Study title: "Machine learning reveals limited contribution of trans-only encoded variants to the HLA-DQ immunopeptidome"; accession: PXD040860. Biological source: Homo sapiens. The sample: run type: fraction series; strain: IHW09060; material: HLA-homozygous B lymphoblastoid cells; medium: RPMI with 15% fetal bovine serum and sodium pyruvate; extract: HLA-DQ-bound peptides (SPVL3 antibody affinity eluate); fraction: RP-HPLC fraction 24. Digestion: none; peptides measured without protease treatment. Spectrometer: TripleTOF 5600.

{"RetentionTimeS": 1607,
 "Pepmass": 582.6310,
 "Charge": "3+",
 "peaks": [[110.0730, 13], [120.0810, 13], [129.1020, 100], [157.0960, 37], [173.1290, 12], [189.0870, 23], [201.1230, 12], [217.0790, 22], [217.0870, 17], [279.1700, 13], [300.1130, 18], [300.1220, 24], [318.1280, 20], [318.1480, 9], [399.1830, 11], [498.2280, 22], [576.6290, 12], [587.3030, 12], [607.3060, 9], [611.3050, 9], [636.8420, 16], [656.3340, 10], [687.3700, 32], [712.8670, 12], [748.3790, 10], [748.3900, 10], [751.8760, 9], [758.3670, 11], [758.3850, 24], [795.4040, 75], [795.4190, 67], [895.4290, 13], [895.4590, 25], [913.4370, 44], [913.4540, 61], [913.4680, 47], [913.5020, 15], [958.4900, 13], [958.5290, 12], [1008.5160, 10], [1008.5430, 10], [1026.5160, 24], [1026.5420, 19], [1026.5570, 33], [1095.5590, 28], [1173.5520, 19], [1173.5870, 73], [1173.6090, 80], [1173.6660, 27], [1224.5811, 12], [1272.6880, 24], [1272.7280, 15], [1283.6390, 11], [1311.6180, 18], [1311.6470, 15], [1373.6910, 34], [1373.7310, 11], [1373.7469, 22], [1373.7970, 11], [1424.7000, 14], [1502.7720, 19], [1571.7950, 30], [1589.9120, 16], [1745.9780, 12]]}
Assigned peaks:
279.1700	y2 +LF
913.4540	y7
1026.5420	y8 +L
1173.6090	y9 +F
587.3030	y9 2+
1272.6880	y10 +V
636.8420	y10 2+
1373.7310	y11 +T
687.3700	y11 2+
1502.7720	y12 +E
751.8760	y12 2+
795.4040	y13 2+ +S
157.0960	b2 +GV
895.4290	y7-H2O
1008.5160	y8-H2O
1571.7950	y13-H2O
129.1020	a2
576.6290	prec-H2O 3+
300.1220	internal SET-H2O
318.1280	internal SET
498.2280	internal PRED
748.3790	internal PREDHL
110.0730	immonium H
120.0810	immonium F
Candidate peptides: {"GVSETVFLPREDHLF": "99%"}
Mods: none
Molecular formula: C80H120N20O24
Share of listed intensity explained: 45%
From protein: HLA class II histocompatibility antigen, DR alpha chain (HLA-DRA, P01903)
Taxon: Homo sapiens
Observed mass: 1744.871 Da
Order taken from the database: G1-V2, P9-H13, L14-F15